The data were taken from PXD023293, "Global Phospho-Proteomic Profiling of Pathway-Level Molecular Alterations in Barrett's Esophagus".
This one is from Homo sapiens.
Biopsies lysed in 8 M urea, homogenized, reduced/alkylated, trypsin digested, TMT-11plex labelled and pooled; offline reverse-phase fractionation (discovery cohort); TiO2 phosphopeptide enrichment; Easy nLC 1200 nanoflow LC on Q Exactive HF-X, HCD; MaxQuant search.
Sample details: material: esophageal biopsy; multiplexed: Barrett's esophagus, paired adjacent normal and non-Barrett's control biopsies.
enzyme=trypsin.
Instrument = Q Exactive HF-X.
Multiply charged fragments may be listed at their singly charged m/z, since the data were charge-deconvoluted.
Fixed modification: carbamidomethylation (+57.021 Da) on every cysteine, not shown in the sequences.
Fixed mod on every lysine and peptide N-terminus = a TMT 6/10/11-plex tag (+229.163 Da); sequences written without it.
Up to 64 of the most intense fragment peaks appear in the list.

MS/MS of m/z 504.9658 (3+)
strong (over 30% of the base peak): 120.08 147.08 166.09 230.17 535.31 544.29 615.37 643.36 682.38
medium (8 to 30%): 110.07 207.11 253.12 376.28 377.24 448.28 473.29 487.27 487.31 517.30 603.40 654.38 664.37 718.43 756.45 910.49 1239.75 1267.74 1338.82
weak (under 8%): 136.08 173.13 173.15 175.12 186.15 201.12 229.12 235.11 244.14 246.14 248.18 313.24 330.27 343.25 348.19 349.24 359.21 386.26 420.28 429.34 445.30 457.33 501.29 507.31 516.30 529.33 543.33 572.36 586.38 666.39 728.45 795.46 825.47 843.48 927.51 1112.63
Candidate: FASFIDKVQ, probability 0.99
PTMs: only the fixed ones | Formula: C66[13C]8H115N13[15N]2O18 | Precursor mass error: +0.1 ppm | Cleavages seen: 8 of 8 | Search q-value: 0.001 | Specificity: one end was not made by the enzyme
Explained peaks: 147.08 [y1], 246.14 [y2], 603.40 [y3], 718.43 [y4], 377.24 [b1], 448.28 [b2], 535.31 [b3], 682.38 [b4], 795.46 [b5], 910.49 [b6], 1267.74 [b7], 229.12 [y2-NH3], 586.38 [y3-NH3], 517.30 [b3-H2O], 664.37 [b4-H2O], 349.24 [a1], 420.28 [a2], 507.31 [a3], 654.38 [a4], 1239.75 [a7], 348.19 [internal SFI], 572.36 [internal DKV], 120.08 [imm F], 230.17 [cleaved tag]